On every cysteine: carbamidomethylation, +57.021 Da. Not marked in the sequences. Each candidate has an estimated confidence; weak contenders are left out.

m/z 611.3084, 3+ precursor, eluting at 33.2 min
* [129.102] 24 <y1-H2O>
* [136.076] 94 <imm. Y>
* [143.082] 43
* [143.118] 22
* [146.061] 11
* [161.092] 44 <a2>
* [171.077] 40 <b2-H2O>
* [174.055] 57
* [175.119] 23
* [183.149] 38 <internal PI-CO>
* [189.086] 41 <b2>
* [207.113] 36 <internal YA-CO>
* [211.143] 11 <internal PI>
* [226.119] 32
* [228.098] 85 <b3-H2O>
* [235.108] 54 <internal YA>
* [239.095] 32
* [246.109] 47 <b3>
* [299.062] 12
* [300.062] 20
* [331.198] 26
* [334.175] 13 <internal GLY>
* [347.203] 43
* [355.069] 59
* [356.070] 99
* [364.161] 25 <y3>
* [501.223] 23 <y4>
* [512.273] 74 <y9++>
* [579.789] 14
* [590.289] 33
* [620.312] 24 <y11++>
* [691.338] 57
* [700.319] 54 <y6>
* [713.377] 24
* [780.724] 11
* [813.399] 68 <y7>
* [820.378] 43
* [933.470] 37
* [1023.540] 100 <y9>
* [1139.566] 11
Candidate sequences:
  STGLYATDPILAQHGCK (confidence 90%)
Modifications: only the fixed ones
Chemical formula: C79H126N22O26S
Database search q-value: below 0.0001
Protein: Phosphomannomutase/phosphoglucomutase (CCNA_02347, A0A0H3CAF5)
Organism: Caulobacter vibrioides
Order taken from the database: S1-T2, L4-A6, T7-D8, P9-I10, A12-Q13, G15-K17

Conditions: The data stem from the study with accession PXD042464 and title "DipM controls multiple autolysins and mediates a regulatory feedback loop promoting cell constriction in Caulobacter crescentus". Organism(s): Caulobacter vibrioides. Conditions of this sample: strain: NA1000 derivative; material: cells; extract: anti-FLAG co-immunoprecipitation after formaldehyde crosslinking. Proteolytic enzyme: trypsin. For these measurements the instrument was Q Exactive Plus and fragmentation was done by HCD.